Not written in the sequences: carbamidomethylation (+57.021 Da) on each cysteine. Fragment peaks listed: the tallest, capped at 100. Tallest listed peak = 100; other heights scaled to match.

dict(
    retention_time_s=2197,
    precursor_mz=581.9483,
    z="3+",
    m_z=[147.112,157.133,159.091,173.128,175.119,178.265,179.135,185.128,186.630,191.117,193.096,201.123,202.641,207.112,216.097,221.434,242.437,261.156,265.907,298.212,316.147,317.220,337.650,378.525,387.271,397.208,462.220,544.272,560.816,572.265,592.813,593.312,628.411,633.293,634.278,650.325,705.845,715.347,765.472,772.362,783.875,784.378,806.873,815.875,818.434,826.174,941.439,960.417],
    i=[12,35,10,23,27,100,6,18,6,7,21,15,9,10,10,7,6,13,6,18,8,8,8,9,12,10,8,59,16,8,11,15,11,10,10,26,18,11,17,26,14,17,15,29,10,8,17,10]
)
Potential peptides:
1) LSDEDGTNM(ox)HLQLVR, high, 99%
Modifications: oxidation on M9 | Calculated mass: 1742.8257 Da | Error: -1.5 ppm | Bond coverage: 9 of 14 | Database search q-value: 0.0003
Peak assignments: 175.119 = y1+; 387.271 = y3+; 628.411 = y5+; 765.472 = y6+; 592.813 = y10++; 650.325 = y11++; 772.362 = y13++; 815.875 = y14++; 201.123 = b2+; 316.147 = b3+; 560.816 = y10-CH4SO++; 705.845 = y12-H2O++; 783.875 = y14-CH4SO++; 806.873 = y14-H2O++; 173.128 = a2+; 593.312 = y10++ M+1; 784.378 = y14-CH4SO++ M+1

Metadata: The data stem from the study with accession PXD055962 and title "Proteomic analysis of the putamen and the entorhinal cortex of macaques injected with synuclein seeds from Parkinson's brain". The digest was prepared with trypsin. Peptides were fragmented with HCD and the spectra were recorded on Orbitrap Fusion Lumos.